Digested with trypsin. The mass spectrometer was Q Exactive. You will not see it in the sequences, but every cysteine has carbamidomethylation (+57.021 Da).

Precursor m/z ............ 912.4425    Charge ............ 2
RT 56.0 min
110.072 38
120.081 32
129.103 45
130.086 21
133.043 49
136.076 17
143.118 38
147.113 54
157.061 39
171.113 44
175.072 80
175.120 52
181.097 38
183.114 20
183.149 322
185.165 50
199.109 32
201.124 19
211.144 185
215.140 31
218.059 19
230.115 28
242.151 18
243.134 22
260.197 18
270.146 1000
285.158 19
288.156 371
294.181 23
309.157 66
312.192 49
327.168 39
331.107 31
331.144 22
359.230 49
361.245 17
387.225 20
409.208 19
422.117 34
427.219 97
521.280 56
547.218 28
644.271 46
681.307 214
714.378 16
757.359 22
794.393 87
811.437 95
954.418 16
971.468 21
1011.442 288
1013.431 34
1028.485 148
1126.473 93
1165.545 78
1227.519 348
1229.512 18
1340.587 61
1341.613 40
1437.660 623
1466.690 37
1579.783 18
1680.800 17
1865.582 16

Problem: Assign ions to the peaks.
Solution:
- 147.113: y1+ +K
- 260.197: y2+ +L
- 361.245: y3+ +T
- 521.280: y4+ +C
- 681.307: y5+ +C
- 794.393: y6+ +I
- 954.418: y7+ +C
- 1011.442: y8+ +G
- 1126.473: y9+ +N[Deamidated]
- 1227.519: y10+ +T
- 1437.660: y12+ +PL
- 175.072: b2+ +SS
- 288.156: b3+ +L
- 387.225: b4+ +V
- 129.103: y1-H2O+
- 130.086: y1-NH3+
- 157.061: b2-H2O+
- 270.146: b3-H2O+
- 359.230: a4+
- 183.114: internal SL-H2O
- 183.149: internal PL-CO
- 201.124: internal SL
- 211.144: internal PL
- 215.140: internal LT
- 218.059: internal GC
- 294.181: internal PLT-H2O
- 312.192: internal PLT
- 331.144: internal GCI
- 422.117: internal CCT
- 427.219: internal PLTN[Deamidated]
- 644.271: internal PLTN[Deamidated]GC
- 133.043: Imm-C(cam)

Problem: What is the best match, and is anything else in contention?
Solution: SSLVPLTN[Deamidated]GCICCTLK, very strong